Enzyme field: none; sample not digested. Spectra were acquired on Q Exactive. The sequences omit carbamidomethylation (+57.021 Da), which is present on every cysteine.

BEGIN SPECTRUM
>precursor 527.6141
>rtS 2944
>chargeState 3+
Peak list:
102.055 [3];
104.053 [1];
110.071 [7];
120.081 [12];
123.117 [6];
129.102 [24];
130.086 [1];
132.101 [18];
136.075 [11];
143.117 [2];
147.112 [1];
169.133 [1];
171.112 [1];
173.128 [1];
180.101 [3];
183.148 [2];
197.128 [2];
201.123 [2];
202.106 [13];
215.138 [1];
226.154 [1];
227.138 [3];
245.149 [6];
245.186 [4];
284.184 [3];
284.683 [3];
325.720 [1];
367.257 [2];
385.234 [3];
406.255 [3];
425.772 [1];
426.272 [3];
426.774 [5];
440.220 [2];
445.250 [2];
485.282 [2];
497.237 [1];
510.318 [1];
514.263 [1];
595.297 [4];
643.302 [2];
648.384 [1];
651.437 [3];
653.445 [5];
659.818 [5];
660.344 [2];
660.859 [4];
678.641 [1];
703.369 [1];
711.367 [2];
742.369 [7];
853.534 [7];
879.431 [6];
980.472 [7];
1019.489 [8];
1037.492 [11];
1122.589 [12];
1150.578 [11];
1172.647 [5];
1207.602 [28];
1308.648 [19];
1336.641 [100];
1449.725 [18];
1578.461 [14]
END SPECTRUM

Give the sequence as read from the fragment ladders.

The 3+ precursor at m/z 527.6141 corresponds to a neutral mass of 1579.820 Da.

Starting from a proton (1.007), the b series reads from the N-terminus:
b 514.263: +513.256 = residues not identified by this step
b 643.302: +129.039 = E
b 742.369: +99.067 = V
b 879.431: +137.062 = H
b 980.472: +101.041 = T
b 1037.492: +57.020 = G
b 1150.578: +113.086 = L/I
b 1207.602: +57.024 = G
b 1336.641: +129.039 = E
b 1449.725: +113.084 = L/I
Last b ion to whole peptide (MH+, less water): 113.09 = L/I

What the steps support is <513.256>EVHTGLGELL; they leave the rest open. Leu and Ile weigh the same, so both are written L.

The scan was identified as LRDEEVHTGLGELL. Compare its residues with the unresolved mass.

LRDE accounts for the 513.256 gap (calc. 513.255).
The peptide's calculated mass is 1579.821 Da.

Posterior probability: 99%
Fragment ions: y(1) (132.101) | y(2) (245.186) | b(4) (514.263) | b(5) (643.302) | b(6) (742.369) | b(7) (879.431) | b(7)^2 (440.220) | b(8) (980.472) | b(9) (1037.492) | b(10) (1150.578) | b(11) (1207.602) | b(12) (1336.641) | b(13) (1449.725) | b(4)-NH3 (497.237) | b(9)-H2O (1019.489) | b(11)-H2O^2 (595.297) | b(12)-H2O^2 (659.818) | a(10) (1122.589) | a(12) (1308.648) | internal GL-CO (143.117) | internal GL (171.112) | Imm-E (102.055) | Imm-H (110.071)